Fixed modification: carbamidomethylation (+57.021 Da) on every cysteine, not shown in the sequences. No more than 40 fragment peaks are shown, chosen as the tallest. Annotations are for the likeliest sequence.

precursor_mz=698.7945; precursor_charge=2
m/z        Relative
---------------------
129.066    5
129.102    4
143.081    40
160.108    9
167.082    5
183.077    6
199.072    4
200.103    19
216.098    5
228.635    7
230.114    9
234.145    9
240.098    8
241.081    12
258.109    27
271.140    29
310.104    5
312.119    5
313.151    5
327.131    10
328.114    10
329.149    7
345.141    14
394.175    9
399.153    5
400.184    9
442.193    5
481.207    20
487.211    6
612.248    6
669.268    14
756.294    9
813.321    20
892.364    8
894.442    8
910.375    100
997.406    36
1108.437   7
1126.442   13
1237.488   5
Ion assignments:
- y2, 234.145
- y3, 394.175
- y4, 481.207
- y5, 612.248
- y6, 669.268
- y7, 756.294
- y8, 813.321
- y9, 910.375
- y10, 997.406
- y11, 1126.442
- b2, 143.081
- b3, 271.140
- b4, 400.184
- b5, 487.211
- y1-18, 129.102
- y9-18, 892.364
- y11-18, 1108.437
- y12-17, 1237.488
- internal AQ, 200.103
- internal QE-28, 230.114
- internal QE-18, 240.098
- internal QE, 258.109
- internal QES-18, 327.131
- internal QES, 345.141
- internal QESP, 442.193
Match: AAQESPGSGMSCSK
Reliability: 0.99
Modified residues: only the fixed ones | Molecular formula: C53H89N17O23S2 | Calculated mass: 1395.5759 Da | Backbone bonds with an ion: 11 of 13 | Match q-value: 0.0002 | Measured neutral mass: 1395.574 Da

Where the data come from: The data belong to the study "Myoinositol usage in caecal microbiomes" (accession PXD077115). Organism of origin: Gallus gallus. Experimental condition: material: enrichment culture cell pellet from caecal digesta; treatment: 13C-labelled myo-inositol, 1 mM; dose: 1 mM; time: 8 hour incubation; medium: anaerobic minimal medium, 39 °C. Cleaved with trypsin. Fragmentation: HCD; instrument: Q Exactive HF.